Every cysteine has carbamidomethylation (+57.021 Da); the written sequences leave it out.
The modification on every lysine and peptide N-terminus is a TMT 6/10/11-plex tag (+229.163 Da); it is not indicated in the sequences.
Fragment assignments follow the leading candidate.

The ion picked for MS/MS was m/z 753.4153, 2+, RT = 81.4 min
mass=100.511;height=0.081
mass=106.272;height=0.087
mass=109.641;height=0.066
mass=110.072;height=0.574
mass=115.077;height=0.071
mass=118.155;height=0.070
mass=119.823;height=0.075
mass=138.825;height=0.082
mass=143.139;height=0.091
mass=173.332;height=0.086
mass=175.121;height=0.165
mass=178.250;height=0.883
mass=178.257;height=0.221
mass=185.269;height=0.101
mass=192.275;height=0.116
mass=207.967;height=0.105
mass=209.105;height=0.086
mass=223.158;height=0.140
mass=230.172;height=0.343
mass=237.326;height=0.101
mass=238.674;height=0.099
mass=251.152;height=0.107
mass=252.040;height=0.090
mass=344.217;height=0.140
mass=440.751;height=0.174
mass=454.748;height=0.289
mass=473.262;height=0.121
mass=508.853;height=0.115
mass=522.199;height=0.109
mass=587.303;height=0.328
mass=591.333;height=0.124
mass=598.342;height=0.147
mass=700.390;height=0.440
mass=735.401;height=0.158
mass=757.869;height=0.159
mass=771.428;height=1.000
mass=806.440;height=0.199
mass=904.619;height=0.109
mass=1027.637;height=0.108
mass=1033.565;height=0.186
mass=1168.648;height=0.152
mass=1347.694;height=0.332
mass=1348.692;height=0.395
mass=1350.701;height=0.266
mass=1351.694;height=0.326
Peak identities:
H immonium	110.072
y1	175.121
int. AH	209.105
int. HI-CO	223.158
tag ion	230.172
int. HI	251.152
b1	344.217
b6^2	454.748
b2	473.262
b3	587.303
y4	598.342
b4	700.390
y5	735.401
b5	771.428
y6	806.440
y8	1033.565
b8	1168.648
Rank 1: NENLAHIFYR (99%)
Mods: only the fixed ones
Chemical formula: C66[13C]4H105N18[15N]O18
Explained intensity: 50%
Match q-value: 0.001
Protein: Putative transcriptional regulator (Dhaf_4703, B8FXU7)
Residues: 310-319
Order not shown by the fragments: I7-F8

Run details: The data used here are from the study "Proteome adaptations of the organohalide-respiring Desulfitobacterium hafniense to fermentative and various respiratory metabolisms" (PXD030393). Organism: Desulfitobacterium hafniense DCB-2. Conditions of this sample: strain: DCB-2; material: cells; extract: OFF-Gel peptide fraction; fraction: 10. The sample was digested using trypsin. The peptide ions were fragmented by HCD; the mass spectrometer was Orbitrap Fusion Lumos.